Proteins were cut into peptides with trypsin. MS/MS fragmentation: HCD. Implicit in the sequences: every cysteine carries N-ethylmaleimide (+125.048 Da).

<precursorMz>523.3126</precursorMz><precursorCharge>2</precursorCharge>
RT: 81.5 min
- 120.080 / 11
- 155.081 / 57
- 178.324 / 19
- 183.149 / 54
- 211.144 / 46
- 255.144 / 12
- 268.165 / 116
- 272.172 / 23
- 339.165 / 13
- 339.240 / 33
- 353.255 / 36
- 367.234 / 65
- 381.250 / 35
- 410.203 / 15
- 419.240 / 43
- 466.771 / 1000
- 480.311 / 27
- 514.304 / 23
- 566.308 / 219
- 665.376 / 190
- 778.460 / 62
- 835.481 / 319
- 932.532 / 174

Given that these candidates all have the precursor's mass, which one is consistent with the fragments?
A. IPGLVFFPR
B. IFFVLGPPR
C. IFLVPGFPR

A
Matching b and y ions: 11 for A, 3 for B and 4 for C.

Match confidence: 99%
Labelled peaks:
120.080,Imm-F
155.081,internal PG
183.149,a2
211.144,b2
255.144,y2-NH3
268.165,b3
272.172,y2
353.255,a4
367.234,internal PGLV
381.250,b4
419.240,y3
466.771,y8^2
514.304,precursor-H2O^2
566.308,y4
665.376,y5
778.460,y6
835.481,y7
932.532,y8